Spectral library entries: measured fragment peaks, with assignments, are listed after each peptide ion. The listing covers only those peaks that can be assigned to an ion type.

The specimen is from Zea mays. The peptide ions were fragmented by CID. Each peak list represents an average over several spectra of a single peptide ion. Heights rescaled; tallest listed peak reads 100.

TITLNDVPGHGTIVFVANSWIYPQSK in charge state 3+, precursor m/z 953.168
298.170 (9) <b3-H2O>
316.180 (16) <b3>
411.252 (10) <b4-H2O>
429.261 (12) <b4>
444.200 (13) <int. TLND>
459.248 (100) <y4>
543.304 (9) <b5>
563.286 (13) <int. PGHGTI>
604.299 (13) <y5-H2O>
622.310 (64) <y5>
658.327 (16) <b6>
660.343 (21) <b13²⁺>
701.369 (12) <b14-NH3²⁺>
709.875 (35) <b14²⁺>
735.393 (40) <y6>
739.386 (16) <b7-H2O>
757.398 (17) <b7>
783.409 (24) <b15²⁺>
832.941 (13) <b16²⁺>
833.444 (14) <b16²⁺ 13C>
921.468 (35) <y7>
968.998 (12) <b19²⁺>
1008.503 (29) <y8>
1051.033 (19) <y19²⁺>
1051.532 (27) <y19²⁺ 13C>
1122.543 (27) <y9>
1158.081 (10) <y21²⁺>
1206.593 (11) <b12>
1215.096 (13) <y22²⁺>
1215.601 (22) <y22²⁺ 13C>
1271.644 (7) <y23²⁺>
1322.163 (17) <y24²⁺>
Match confidence: 99%